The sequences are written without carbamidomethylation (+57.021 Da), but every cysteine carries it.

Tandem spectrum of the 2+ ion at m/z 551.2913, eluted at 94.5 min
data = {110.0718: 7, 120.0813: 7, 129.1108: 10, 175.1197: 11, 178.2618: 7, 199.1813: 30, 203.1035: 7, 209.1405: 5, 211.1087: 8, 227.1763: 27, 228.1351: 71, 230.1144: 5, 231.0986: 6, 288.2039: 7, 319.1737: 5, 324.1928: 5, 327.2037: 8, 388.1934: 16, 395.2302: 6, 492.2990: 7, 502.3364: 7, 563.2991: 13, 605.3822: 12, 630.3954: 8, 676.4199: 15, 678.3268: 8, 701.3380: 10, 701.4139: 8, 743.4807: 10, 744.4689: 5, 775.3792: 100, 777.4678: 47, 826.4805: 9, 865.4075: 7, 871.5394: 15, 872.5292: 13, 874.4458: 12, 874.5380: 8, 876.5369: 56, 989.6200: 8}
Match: LNVPDTVMGR
Confidence: confident
Calculated mass: 1100.5648 Da | Matched intensity: 39% | Bond coverage: 5 of 9 | Organism: Rhizobium etli | Residues whose order the peaks leave open: L1-N2, T6-G9
Annotation:
y1 175.1197
b2-NH3 211.1087
b2 228.1351
b3 327.2037
y7^2 388.1934
y5 563.2991
y6 678.3268
y7 775.3792
y8 874.4458

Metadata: Sample from Rhizobium etli CFN 42. Experimental condition: strain: CFN42; material: bacteroids from root nodules; setting: symbiosis with Phaseolus vulgaris; time: 18 days post-inoculation. Digest: trypsin. Instrument: LTQ; fragmentation: HCD.